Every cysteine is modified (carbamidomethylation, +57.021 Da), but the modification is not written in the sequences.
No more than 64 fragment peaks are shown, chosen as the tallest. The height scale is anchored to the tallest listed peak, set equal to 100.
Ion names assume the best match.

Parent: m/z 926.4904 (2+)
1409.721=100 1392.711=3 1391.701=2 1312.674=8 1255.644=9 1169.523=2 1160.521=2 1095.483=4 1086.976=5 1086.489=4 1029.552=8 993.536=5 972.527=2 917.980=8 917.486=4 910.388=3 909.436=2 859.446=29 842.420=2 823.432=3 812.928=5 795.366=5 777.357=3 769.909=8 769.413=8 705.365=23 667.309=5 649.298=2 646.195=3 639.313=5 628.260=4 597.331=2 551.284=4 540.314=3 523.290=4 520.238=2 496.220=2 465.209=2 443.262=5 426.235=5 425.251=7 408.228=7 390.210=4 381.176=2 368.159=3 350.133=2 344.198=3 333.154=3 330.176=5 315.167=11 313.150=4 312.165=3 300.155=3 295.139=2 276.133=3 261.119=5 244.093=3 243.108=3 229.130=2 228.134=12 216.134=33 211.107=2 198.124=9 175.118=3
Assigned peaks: 175.118 = y1 | 198.124 = int. SK-H2O | 211.107 = b2-NH3 | 216.134 = int. SK | 228.134 = b2 | 300.155 = int. EGL | 312.165 = int. NSK-H2O | 315.167 = b3 | 330.176 = int. NSK | 381.176 = int. PGPE | 390.210 = y4 | 425.251 = b4-H2O | 426.235 = b4-NH3 | 443.262 = b4 | 523.290 = b5-NH3 | 540.314 = b5 | 551.284 = int. PGPEGL | 597.331 = b6 | 705.365 = y7 | 769.413 = y16^2 | 769.909 = y16^2 13C | 812.928 = y17^2 | 823.432 = b8 | 842.420 = y9-NH3 | 859.446 = y9 | 917.486 = p-H2O^2 | 917.980 = p-NH3^2 | 972.527 = y10 | 993.536 = b10 | 1029.552 = y11 | 1255.644 = y13 | 1312.674 = y14 | 1391.701 = y15-H2O | 1392.711 = y15-H2O 13C | 1409.721 = y15
Proposed sequence: LNSKPGPEGLPGMALGASR
Reliability: 0.99
PTMs: none; Error: -0.6 ppm; Protein match: Tumor necrosis factor alpha-induced protein 3 (TNFAIP3, P21580); Position in protein: 421-439; Taxon: Homo sapiens; Neutral mass: 1850.966 Da; Stretches of unproven order: L1-N2, P7-E8, P11-G12, M13-L15, G16-S18

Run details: Organism(s): Homo sapiens. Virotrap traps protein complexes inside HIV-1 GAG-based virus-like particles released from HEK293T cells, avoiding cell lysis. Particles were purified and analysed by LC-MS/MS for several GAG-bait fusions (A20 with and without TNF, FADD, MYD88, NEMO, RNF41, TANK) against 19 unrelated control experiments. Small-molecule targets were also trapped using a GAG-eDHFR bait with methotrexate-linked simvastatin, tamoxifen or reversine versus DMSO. Sample details: strain: HEK293T; material: virus-like particles; genotype: GAG-A20 (TNFAIP3) bait; treatment: TNF stimulation. Protease used: trypsin. The peptide ions were fragmented by HCD.